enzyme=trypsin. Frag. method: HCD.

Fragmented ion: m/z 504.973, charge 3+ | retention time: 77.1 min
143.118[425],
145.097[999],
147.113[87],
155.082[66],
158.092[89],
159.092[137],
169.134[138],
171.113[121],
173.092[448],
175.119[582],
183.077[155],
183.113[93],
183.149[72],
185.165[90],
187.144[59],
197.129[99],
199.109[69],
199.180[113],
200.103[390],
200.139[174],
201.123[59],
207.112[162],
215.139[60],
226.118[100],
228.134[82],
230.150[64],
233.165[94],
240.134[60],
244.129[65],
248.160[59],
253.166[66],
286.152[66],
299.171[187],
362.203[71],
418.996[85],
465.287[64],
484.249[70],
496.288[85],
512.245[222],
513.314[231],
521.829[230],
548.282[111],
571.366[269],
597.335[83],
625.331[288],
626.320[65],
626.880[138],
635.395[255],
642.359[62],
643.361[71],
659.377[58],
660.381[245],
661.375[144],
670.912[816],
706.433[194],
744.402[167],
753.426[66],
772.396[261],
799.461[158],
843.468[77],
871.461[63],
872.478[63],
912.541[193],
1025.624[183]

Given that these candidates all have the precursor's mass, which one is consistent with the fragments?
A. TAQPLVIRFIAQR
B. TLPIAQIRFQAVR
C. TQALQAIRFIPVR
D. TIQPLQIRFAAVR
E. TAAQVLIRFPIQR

E, which is TAAQVLIRFPIQR.

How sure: very strong, 99%
Ion assignments: 145.10 = a2, 155.08 = b2-H2O, 158.09 = y1-NH3, 173.09 = b2, 175.12 = y1, 200.10 = internal AQ, 200.14 = internal QV-CO, 226.12 = b3-H2O, 228.13 = internal QV, 244.13 = b3, 286.15 = y2-NH3, 299.17 = internal AQV, 465.29 = y7^2+, 496.29 = y4-NH3, 513.31 = y4, 521.83 = y8^2+, 571.37 = y9^2+, 626.88 = y10-NH3^2+, 635.40 = y10^2+, 643.36 = y5-NH3, 660.38 = y5, 670.91 = y11^2+, 706.43 = y12^2+, 799.46 = y6-NH3, 912.54 = y7-NH3, 1025.62 = y8-NH3